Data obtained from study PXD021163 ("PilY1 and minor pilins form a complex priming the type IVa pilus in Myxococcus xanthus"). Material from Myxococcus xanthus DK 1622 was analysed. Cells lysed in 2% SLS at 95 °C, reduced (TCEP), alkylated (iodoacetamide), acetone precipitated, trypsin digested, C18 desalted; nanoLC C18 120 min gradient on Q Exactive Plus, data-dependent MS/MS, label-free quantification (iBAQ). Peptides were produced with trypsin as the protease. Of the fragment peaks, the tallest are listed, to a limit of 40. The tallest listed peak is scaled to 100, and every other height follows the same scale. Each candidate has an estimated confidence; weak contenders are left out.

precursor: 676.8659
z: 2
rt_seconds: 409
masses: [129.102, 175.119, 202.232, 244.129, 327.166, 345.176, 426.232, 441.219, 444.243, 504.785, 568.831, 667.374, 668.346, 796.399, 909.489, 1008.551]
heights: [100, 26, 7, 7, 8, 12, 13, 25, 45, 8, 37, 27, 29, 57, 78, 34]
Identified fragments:
y1 +R	175.119
y3 +HE	441.219
y5 +QV	668.346
y6 +Q	796.399
y7 +I	909.489
y8 +V	1008.551
y8++	504.785
y9++ +K	568.831
b3 +TDK	345.176
b4 +V	444.243
b3-H2O	327.166
b4-H2O	426.232
b6-H2O	667.374
int. DK	244.129
Ranking:
* TDKVIQQVHER	0.99
Mods: none; Theoretical neutral mass: 1351.7208 Da; Error: -2.6 ppm; Cleavages seen: 7 of 10; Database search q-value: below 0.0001; Protein: Alkaline phosphatase (MXAN_1389, Q1DCH7); Organism: Myxococcus xanthus; Precursor neutral mass: 1351.717 Da; Order not shown by the fragments: T1-D2, Q7-V8, H9-E10